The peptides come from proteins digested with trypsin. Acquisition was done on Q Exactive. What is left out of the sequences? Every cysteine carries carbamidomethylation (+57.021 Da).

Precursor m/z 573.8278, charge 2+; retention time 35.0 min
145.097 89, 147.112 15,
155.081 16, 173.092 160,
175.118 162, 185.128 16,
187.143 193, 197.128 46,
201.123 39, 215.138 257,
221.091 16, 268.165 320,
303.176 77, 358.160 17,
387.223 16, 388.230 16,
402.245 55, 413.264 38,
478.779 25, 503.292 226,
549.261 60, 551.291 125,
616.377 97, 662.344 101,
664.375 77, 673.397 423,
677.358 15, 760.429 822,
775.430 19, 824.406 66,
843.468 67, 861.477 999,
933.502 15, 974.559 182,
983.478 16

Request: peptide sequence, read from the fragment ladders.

Precursor neutral mass is 1145.641 Da (m/z 573.8278, charge state 2+).

Beginning at water plus a proton (19.018), read the y ions from the C-terminus:
y1 175.118: +156.100 = R
y2 303.176: +128.058 = Q
y3 402.245: +99.069 = V
y4 503.292: +101.047 = T
y5 616.377: +113.085 = L/I
y6 673.397: +57.020 = G
y7 760.429: +87.032 = S
y8 861.477: +101.048 = T
y9 974.559: +113.082 = L/I
Final y -> MH+: 172.09 = a gap, perhaps A + T

b ions: N-terminus first, starting mass one proton (1.007):
b2 173.092: +172.085 = a gap, perhaps A + T
b4 387.223: +214.131 = a gap, perhaps L/I + T

Combined: {172.085}LTSGLTVQR. These steps give only the mass of each gap. Each L may be isoleucine.

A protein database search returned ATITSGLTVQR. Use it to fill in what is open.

AT accounts for the 172.085 gap (calc. 172.085).
The peptide's calculated mass is 1145.640 Da.

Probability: 99%
Peak labels: [(861.477, "y8"), (760.429, "y7"), (673.397, "y6"), (268.165, "b3-H2O"), (215.138, "internal TI"), (503.292, "y4"), (187.143, "internal TI-CO"), (974.559, "y9"), (175.118, "y1"), (173.092, "b2"), (616.377, "y5"), (145.097, "a2"), (303.176, "y2"), (843.468, "y8-H2O"), (402.245, "y3"), (197.128, "internal TI-H2O"), (201.123, "internal TV"), (478.779, "y9-H2O^2"), (387.223, "b4"), (155.081, "b2-H2O")]